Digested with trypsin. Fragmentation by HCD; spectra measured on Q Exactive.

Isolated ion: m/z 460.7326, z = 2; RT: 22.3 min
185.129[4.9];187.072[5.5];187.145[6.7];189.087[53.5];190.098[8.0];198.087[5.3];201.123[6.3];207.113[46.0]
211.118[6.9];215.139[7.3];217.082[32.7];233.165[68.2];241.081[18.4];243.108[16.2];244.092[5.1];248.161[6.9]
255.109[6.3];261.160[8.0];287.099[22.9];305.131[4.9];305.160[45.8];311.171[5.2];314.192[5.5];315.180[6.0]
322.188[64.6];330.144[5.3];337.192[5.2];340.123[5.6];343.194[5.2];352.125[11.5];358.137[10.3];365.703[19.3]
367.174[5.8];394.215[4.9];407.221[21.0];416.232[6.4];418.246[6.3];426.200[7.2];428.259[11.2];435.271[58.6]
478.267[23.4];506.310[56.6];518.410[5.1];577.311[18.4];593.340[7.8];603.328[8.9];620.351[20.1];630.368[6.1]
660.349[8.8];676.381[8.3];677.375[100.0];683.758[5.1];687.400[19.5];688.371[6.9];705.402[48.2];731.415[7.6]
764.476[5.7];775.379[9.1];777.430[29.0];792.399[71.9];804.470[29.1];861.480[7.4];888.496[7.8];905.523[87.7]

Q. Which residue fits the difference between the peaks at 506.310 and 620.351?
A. A gap of 114.041 fits asparagine (N), residue mass 114.043.

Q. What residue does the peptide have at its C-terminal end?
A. R, arginine.

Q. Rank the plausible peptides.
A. {"GADGNALFR": "99%"}

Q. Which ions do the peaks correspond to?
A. 322.188 (y2); 435.271 (y3); 506.310 (y4); 620.351 (y5); 677.375 (y6); 792.399 (y7); 244.092 (b3); 305.160 (y2-17); 418.246 (y3-17); 603.328 (y5-17); 660.349 (y6-17); 775.379 (y7-17); 243.108 (int GNA); 287.099 (int DGN); 358.137 (int ADGN)

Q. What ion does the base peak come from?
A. The ion y6 gives the peak at m/z 677.375; it corresponds to the last 6 residues (GNALFR), charge 1+.